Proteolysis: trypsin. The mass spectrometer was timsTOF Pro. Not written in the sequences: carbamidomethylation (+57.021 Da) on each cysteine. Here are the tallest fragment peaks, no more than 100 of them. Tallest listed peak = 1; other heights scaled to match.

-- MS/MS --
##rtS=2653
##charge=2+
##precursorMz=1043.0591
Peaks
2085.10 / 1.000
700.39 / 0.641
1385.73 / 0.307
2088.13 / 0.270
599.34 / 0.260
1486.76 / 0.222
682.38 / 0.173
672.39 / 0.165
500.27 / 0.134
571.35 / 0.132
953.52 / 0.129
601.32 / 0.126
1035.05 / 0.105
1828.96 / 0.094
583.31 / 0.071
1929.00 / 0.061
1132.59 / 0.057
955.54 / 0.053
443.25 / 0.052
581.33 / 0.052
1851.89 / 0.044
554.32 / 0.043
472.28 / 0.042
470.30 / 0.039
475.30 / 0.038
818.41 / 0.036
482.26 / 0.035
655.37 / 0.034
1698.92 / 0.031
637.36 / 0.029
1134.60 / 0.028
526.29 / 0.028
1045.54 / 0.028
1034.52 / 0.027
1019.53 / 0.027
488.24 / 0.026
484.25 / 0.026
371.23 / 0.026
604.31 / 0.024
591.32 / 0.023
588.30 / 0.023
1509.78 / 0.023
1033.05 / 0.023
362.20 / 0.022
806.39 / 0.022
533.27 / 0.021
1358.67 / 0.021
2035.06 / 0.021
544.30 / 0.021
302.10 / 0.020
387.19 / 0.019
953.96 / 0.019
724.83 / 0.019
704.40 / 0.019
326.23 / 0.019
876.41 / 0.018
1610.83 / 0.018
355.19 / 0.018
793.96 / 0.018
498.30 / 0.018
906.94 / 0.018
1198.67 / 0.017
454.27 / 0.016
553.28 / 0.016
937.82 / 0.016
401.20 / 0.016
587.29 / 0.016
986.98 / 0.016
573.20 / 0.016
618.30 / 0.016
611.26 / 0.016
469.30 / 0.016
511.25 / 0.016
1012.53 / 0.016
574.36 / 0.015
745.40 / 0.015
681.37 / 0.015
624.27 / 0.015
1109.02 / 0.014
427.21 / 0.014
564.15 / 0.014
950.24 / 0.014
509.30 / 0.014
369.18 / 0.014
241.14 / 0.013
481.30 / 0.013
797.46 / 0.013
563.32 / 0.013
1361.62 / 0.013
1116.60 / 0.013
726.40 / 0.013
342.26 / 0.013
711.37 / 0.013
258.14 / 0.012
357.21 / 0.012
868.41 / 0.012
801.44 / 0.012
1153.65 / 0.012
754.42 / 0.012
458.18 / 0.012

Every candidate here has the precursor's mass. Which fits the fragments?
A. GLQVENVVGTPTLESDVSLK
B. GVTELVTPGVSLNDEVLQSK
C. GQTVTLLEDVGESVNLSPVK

It's B: GVTELVTPGVSLNDEVLQSK.

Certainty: 0.99
Annotated peaks: 2085.10 -> parent; 700.39 -> b7; 1385.73 -> y13; 599.34 -> b6; 1486.76 -> y14; 682.38 -> b7-H2O; 672.39 -> a7; 500.27 -> b5; 953.52 -> b10; 1929.00 -> y18; 1132.59 -> y10; 443.25 -> internal VTEL; 581.33 -> b6-H2O; 482.26 -> b5-H2O; 1698.92 -> y16; 1045.54 -> y9; 362.20 -> y3; 387.19 -> b4; 1610.83 -> b16; 454.27 -> internal PGVSL; 574.36 -> y5; 369.18 -> b4-H2O; 797.46 -> b8; 258.14 -> b3; 357.21 -> internal GVSL; 1153.65 -> b12; 458.18 -> internal NDEV